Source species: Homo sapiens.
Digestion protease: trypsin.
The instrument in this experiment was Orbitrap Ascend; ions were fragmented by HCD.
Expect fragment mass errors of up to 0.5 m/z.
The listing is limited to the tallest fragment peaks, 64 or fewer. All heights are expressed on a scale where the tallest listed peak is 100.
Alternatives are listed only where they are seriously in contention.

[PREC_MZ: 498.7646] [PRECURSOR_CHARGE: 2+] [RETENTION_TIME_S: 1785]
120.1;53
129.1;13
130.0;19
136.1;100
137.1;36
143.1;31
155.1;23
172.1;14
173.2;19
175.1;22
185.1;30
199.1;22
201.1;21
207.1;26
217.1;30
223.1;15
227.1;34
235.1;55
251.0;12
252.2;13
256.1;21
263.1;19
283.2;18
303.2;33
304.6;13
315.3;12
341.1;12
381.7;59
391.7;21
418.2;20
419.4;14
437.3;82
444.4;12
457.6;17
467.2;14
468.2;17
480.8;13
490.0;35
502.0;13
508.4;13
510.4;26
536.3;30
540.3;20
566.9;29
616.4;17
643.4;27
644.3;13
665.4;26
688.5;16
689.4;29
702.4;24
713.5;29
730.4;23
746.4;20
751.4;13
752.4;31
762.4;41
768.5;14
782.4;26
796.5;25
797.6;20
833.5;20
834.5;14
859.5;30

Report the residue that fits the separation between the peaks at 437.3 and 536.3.
Difference 99.0, in line with valine (V) (residue mass 99.1).

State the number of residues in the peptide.
It has 9 residues.

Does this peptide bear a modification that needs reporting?
Yes, the peptide is modified: a heavy SILAC label on K9.

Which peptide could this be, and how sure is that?
FSPEVPGQK[Label:13C(6)15N(2)], 99%

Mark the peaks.
155.1  y1
207.1  a2
217.1  b2-H2O
235.1  b2
283.2  y2
381.7  y7++
437.3  y4
490.0  parent-H2O++
536.3  y5
665.4  y6
762.4  y7

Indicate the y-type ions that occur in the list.
y1, y2, y4, y5, y6 and y7.